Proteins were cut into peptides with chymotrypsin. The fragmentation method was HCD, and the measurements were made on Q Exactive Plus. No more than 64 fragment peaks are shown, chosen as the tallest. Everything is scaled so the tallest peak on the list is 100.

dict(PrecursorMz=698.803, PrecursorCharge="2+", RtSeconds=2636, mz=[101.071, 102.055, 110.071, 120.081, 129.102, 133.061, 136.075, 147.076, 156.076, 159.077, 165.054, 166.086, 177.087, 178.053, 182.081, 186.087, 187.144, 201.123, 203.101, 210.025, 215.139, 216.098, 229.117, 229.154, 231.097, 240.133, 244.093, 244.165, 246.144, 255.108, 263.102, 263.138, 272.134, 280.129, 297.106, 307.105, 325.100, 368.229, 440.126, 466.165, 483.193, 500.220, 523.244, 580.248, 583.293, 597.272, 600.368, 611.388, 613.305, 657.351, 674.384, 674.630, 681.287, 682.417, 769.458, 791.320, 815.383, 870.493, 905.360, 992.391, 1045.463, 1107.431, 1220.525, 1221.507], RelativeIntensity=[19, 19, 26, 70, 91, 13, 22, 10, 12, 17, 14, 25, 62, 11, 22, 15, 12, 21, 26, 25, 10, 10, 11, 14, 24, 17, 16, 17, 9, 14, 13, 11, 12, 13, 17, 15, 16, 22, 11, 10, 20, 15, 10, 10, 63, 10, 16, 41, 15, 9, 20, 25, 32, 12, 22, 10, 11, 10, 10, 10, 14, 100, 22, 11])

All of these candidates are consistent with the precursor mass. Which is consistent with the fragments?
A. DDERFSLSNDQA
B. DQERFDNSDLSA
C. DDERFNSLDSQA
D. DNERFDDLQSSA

Option B: DQERFDNSDLSA. For the b and y ions, the match counts are 0 for A, 7 for B, 0 for C and 2 for D.

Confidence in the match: 99%
Annotated peaks: {"177.09": "y(2)", "244.09": "b(2)", "791.32": "b(6)", "905.36": "b(7)", "992.39": "b(8)", "1107.43": "b(9)", "1220.53": "b(10)", "159.08": "y(2)-H2O", "216.10": "a(2)", "101.07": "immonium Q", "102.06": "immonium E", "120.08": "immonium F"}